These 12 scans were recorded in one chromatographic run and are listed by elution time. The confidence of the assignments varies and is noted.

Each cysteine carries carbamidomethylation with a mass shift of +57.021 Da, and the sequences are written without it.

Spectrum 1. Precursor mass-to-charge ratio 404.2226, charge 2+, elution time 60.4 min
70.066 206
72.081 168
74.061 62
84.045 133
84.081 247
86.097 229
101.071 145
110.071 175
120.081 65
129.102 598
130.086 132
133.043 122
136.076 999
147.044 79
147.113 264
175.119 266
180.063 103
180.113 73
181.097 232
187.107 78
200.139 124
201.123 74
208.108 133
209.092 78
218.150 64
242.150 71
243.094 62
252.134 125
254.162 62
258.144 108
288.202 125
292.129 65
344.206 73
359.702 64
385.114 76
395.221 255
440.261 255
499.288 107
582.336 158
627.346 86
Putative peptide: KAGQFEK
Estimated confidence: very low, 35%
Competing matches: LSFQGGAK [very low, 10%]
Annotated peaks (first sequence):
y1+	147.113
b2+	200.139
y1-H2O+	129.102
y1-NH3+	130.086
y2-H2O+	258.144
prec-H2O++	395.221
imm E-H2O	84.045
imm K-NH3	84.081
imm Q	101.071
imm F	120.081

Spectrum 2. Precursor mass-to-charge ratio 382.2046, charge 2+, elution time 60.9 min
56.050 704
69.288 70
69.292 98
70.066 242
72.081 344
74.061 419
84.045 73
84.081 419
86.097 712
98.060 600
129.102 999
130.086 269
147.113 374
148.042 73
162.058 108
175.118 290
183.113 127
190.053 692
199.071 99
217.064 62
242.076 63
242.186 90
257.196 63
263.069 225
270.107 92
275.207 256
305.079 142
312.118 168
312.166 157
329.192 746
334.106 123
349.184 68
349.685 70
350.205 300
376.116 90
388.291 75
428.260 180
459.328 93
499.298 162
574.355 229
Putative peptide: unknown

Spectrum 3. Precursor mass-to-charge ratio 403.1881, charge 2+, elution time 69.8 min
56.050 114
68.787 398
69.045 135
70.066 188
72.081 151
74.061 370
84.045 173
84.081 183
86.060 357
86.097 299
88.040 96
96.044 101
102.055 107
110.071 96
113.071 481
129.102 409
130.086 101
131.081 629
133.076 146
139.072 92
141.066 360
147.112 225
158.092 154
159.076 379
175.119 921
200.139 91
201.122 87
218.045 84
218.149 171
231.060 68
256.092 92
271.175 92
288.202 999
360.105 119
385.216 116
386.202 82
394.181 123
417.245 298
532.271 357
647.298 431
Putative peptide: GTDDELR
Estimated confidence: fairly high, 90%
Mods: none
Formula: C31H52N10O15
Protein's organism: Danio rerio
Annotated peaks:
y1+	175.119
y2+	288.202
y3+	417.245
y4+	532.271
y5+	647.298
b2+	159.076
y1-NH3+	158.092
y2-NH3+	271.175
b2-H2O+	141.066
b3-H2O+	256.092
a2+	131.081
prec-H2O++	394.181
DD internal	231.060
DDE internal	360.105
imm T	74.061
imm E-H2O	84.045
imm L/I	86.097
imm D	88.040
imm E	102.055

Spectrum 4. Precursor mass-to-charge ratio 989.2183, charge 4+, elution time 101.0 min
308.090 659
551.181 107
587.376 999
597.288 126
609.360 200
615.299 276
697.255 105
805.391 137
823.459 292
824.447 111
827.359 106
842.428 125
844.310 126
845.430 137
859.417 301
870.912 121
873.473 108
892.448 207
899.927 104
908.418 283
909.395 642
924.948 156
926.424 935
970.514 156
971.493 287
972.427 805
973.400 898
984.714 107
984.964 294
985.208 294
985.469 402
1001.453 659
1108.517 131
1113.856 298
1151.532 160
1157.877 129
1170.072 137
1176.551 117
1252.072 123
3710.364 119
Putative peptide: EEVKEPQQEVEKPKEEEQSSAAADEKPEEEGNAQK
Estimated confidence: low, 60%
Annotated peaks:
y9+	1001.453
y30+++	1113.856
y32++++	899.927
b5+	615.299
b5-H2O+	597.288
prec-H2O++++	984.714
prec-NH3++++	984.964
prec-NH3++++ 13C	985.208

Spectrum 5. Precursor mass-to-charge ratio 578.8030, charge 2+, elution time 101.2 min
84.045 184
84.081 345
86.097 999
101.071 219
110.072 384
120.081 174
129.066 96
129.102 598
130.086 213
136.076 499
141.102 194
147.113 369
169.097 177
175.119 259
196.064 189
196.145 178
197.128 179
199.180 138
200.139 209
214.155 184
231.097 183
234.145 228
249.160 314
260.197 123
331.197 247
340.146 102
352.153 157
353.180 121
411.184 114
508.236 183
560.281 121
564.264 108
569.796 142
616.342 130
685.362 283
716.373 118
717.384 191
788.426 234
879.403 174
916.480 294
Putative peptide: [-17.0265]-QLQSCPILSK
Estimated confidence: very low, 35%
Competing matches: EPTIHTFPSK [very low, 30%]
Annotated peaks (first sequence):
y1+	147.113
y2+	234.145
y6+	717.384
b3+	353.180
y1-H2O+	129.102
y1-NH3+	130.086
a1+	84.045
a2+	197.128
prec-H2O++	569.796
imm K-NH3	84.081
imm L/I	86.097
imm Q	101.071

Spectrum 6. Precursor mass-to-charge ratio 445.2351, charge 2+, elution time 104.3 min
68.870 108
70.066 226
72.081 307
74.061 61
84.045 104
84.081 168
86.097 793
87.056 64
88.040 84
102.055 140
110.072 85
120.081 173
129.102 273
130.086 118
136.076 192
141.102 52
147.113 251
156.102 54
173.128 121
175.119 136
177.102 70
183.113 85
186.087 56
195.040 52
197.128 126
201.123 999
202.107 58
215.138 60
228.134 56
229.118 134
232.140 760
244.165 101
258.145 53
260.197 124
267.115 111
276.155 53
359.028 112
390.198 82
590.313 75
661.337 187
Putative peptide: DIASLNEK
Estimated confidence: fairly high, 85%
Mods: none
Formula: C37H64N10O15
Annotated peaks:
y1+	147.113
y2+	276.155
y3+	390.198
y5+	590.313
b2+	229.118
y1-H2O+	129.102
y1-NH3+	130.086
y2-H2O+	258.145
a1+	88.040
a2+	201.123
imm E-H2O	84.045
imm K-NH3	84.081
imm L/I	86.097
imm N	87.056
imm E	102.055

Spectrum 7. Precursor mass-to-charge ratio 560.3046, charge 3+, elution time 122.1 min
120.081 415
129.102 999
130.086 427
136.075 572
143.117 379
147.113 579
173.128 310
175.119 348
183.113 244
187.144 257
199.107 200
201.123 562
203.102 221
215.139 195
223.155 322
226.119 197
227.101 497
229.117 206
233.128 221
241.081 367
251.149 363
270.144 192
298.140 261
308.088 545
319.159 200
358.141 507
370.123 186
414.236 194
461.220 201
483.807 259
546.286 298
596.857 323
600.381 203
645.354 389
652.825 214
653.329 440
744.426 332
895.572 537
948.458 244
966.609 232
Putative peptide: EEEVPEAPVVTKPVR
Estimated confidence: fairly high, 90%
Mods: none
Formula: C74H123N19O25
Protein's organism: Danio rerio
Annotated peaks:
y1+	175.119
y5+	600.381
y8+	895.572
y9+	966.609
y9++	483.807
y11++	596.857
b2-H2O+	241.081
b3-H2O+	370.123
Likely interfering peptide: EVM[+15.9949]VVNIGDK (2+), giving y1+ 147.113, b2+ 229.117, y3+ 319.159, y5+ 546.286, y6+ 645.354, y7+ 744.426

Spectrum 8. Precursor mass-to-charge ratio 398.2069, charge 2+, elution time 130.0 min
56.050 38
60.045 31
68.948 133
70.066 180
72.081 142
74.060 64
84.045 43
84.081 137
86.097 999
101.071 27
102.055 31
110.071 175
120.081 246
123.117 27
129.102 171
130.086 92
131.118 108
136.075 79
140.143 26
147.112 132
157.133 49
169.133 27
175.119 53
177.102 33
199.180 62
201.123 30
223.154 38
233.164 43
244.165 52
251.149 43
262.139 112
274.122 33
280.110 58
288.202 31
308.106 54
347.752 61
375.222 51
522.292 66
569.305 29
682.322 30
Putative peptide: unassigned

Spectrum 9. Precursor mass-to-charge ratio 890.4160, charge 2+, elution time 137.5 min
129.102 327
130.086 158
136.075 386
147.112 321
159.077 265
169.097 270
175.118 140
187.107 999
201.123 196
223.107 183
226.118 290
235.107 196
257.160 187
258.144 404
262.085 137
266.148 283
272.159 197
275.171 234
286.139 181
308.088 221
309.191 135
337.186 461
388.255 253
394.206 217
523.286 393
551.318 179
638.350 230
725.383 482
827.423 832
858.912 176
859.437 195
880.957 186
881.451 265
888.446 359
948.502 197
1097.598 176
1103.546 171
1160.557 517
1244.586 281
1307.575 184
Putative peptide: SALSNM[+15.9949]GSQYSSYLQK
Estimated confidence: high, 99%
Mods: oxidation on M6
Formula: C75H118N20O28S
Protein's organism: Danio rerio
Annotated peaks:
y1+	147.112
y2+	275.171
y3+	388.255
y4+	551.318
y5+	638.350
y6+	725.383
y7+	888.446
y9+	1103.546
y10+	1160.557
b2+	159.077
b3+	272.159
y1-H2O+	129.102
y1-NH3+	130.086
y2-H2O+	257.160
y2-NH3+	258.144
imm Y	136.075

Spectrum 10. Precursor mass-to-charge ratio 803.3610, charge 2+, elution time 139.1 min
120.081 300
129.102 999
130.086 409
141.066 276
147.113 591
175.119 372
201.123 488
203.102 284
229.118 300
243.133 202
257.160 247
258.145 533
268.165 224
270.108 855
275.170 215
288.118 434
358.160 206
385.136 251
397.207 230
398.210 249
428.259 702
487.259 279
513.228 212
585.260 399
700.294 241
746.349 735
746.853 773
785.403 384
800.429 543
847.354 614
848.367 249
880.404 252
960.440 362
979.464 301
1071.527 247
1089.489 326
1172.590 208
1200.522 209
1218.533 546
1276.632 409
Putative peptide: ASEVEEIFDGHDEK with an M+1 precursor
Estimated confidence: fairly high, 90%
Mods: none
Formula: C68H101N17O28
Annotated peaks:
y1+	147.113
y5+	585.260
y6+	700.294
y7+	847.354
y8+	960.440
y9+	1089.489
y10+	1218.533
b3+	288.118
y1-H2O+	129.102
y1-NH3+	130.086
y2-H2O+	258.145
y10-H2O+	1200.522
b2-H2O+	141.066
b3-H2O+	270.108
EVE internal	358.160
imm F	120.081

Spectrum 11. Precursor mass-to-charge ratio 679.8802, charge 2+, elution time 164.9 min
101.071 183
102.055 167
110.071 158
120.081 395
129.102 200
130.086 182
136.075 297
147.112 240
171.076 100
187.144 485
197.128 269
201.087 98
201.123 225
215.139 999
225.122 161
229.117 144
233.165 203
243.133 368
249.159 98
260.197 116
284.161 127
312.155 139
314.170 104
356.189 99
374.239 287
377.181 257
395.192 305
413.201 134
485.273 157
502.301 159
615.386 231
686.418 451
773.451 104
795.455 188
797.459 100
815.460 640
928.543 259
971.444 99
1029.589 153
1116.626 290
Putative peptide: TIEELASQLNLK
Estimated confidence: fairly high, 85%
Mods: none
Formula: C59H103N15O21
Protein's organism: Danio rerio
Annotated peaks:
y1+	147.112
y2+	260.197
y3+	374.239
y5+	615.386
y7+	773.451
b2+	215.139
y1-H2O+	129.102
y1-NH3+	130.086
b2-H2O+	197.128
a2+	187.144
ELA internal	314.170
imm Q	101.071
imm E	102.055
Likely interfering peptide: ELSTLEALQNLK (2+), giving b2+ 243.133, y4+ 502.301, y6+ 686.418, y7+ 815.460, y8+ 928.543, y9+ 1029.589, y10+ 1116.626

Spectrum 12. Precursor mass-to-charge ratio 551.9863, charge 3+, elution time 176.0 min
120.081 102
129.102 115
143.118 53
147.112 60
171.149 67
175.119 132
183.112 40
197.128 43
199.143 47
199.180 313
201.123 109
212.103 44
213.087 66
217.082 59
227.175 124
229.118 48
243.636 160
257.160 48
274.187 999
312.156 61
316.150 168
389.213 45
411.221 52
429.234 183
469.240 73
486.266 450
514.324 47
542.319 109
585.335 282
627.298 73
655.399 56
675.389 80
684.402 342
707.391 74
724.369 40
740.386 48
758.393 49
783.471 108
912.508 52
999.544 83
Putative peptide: LISDILSEVVVPDVR
Estimated confidence: high, 99%
Mods: none
Formula: C74H128N18O24
Protein's organism: Danio rerio
Annotated peaks:
y1+	175.119
y2+	274.187
y3+	389.213
y4+	486.266
y4++	243.636
y5+	585.335
y6+	684.402
y7+	783.471
y8+	912.508
y9+	999.544
b2+	227.175
b4+	429.234
b5+	542.319
b6+	655.399
y2-NH3+	257.160
y4-NH3+	469.240
b4-H2O+	411.221
a2+	199.180
a5+	514.324
VV-CO internal	171.149
IS-H2O internal	183.112
VP internal	197.128
VV internal	199.143
IS internal	201.123
PD internal	213.087
SE internal	217.082
DI internal	229.118
VPD internal	312.156
ISD internal	316.150

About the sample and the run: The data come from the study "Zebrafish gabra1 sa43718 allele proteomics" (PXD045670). The sample is from Danio rerio. Proteomics of whole brain homogenates from zebrafish larvae carrying the gabra1 sa43718 nonsense allele compared with wildtype siblings. Pools of nine brains per genotype with two biological replicates were analysed to find proteins with abnormal expression after loss of gabra1 function. Conditions of this sample: material: whole brain homogenate. The peptides come from proteins digested with trypsin. For these measurements the instrument was Q Exactive.